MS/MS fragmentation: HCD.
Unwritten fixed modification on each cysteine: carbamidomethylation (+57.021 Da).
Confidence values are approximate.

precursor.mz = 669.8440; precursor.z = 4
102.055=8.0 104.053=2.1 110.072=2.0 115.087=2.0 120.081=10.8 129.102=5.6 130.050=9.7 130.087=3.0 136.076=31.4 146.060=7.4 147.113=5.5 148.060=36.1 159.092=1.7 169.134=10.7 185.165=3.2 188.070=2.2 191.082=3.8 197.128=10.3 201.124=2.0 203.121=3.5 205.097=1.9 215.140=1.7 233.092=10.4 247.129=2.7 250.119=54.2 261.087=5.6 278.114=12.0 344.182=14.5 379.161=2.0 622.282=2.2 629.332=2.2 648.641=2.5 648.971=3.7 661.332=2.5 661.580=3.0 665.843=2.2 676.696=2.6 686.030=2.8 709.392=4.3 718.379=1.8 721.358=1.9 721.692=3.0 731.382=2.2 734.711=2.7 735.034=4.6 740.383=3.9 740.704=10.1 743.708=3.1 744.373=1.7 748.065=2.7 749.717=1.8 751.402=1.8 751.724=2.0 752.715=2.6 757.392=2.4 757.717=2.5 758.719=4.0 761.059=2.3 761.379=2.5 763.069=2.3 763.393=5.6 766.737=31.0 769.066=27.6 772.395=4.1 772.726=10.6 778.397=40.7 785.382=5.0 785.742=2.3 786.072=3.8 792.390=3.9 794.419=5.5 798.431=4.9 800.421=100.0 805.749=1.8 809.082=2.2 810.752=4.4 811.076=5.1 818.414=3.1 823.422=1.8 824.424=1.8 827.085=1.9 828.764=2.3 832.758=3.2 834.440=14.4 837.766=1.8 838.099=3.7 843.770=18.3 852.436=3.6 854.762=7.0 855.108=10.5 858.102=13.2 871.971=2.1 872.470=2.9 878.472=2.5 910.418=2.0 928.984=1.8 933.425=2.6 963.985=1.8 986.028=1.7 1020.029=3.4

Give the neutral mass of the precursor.
The expression (m/z − 1.00728) × 4 evaluates to 2675.347 Da.

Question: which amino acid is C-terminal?
Residue: glutamate (E).

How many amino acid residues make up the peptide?
It has 24 residues.

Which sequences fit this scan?
NYTGDRLNFGLAREQARAEGIPVE
Certainty: 99%

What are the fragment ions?
y22+++ = 800.421, a2+ = 250.119, b21+++ = 778.397, y1+ = 148.060, immonium Y = 136.076, y21+++ = 766.737, b23+++ = 843.770, y3+ = 344.182, b2+ = 278.114, immonium F = 120.081, int PV-CO = 169.134, int PV = 197.128, b20+++ = 740.704, y1-H2O+ = 130.050, immonium E = 102.055, b2-NH3+ = 261.087, y15++ = 798.431, b22+++ = 810.752, y19+++ = 709.392, b19+++ = 721.692, y16++ isotope = 872.470, y2+ = 247.129, y16++ = 871.971, b3+ = 379.161, int FG = 205.097, y17++ = 928.984

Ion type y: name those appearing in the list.
y1, y2, y3, y15, y16, y17, y19, y21 and y22.

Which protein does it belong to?
Triokinase/FMN cyclase (TKFC, Q3LXA3), residues 110 to 133.

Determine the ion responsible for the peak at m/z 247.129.
m/z 247.129 is assigned as y2+, that is, the last 2 residues (VE), charge 1+.